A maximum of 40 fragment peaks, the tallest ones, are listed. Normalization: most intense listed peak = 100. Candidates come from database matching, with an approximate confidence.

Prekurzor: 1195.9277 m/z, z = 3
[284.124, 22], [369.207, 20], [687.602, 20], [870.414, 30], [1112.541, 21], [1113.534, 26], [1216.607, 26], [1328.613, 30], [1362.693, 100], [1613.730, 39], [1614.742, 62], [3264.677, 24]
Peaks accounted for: y8 at 870.414 | y10 +IE at 1112.541 | y12 +TD at 1328.613 | y15 +GEV at 1613.730 | b14 at 1362.693 | b3-17 at 284.124 | y15 13C at 1614.742
Leading candidate: KGDLIETSGTGGVFPEGLTIGEVTDIESDSYGLTK [possible, 60%]

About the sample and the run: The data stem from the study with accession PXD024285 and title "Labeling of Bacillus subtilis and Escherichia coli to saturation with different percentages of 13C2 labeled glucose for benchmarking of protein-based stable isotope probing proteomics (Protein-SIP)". Species in the dataset: Escherichia coli and Bacillus subtilis subsp. subtilis 6051-HGW. Conditions of this sample: strain: ATCC 6051; material: cells; medium: Bacillus minimal medium with glucose; treatment: glucose-2-13C labeling; dose: 0% 13C2 glucose (natural abundance). Peptides were generated by digestion with trypsin. Precursors were fragmented using HCD; instrument: Q Exactive Plus.